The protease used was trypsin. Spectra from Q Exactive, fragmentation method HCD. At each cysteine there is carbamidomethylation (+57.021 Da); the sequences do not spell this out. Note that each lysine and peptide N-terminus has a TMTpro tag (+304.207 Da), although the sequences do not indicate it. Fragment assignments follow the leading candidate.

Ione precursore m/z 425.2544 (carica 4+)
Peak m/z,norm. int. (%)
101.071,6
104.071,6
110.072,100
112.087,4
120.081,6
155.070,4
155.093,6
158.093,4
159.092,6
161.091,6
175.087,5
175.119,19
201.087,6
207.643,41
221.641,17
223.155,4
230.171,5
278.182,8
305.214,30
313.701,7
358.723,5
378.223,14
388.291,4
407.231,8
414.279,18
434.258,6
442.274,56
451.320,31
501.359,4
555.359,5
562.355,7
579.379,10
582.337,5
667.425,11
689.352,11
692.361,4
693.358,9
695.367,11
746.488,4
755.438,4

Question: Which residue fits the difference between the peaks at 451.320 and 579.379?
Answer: A residue mass of 128.059, that of glutamine (Q), matches the observed gap of 128.059.

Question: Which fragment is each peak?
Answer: 101.07 immonium Q | 110.07 immonium H | 201.09 AE internal | 221.64 b1^2 | 278.18 b2^2 | 305.21 cleaved tag | 313.70 b3^2 | 358.72 y3^2 | 378.22 b4^2 | 407.23 y4-17^2 | 414.28 a1 | 442.27 b1 | 451.32 y1 | 555.36 b2 | 562.36 y2-17 | 579.38 y2 | 755.44 b4

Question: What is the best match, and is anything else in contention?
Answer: HLAELNHQK, 0.99

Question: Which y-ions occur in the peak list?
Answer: y1, y2 and y3.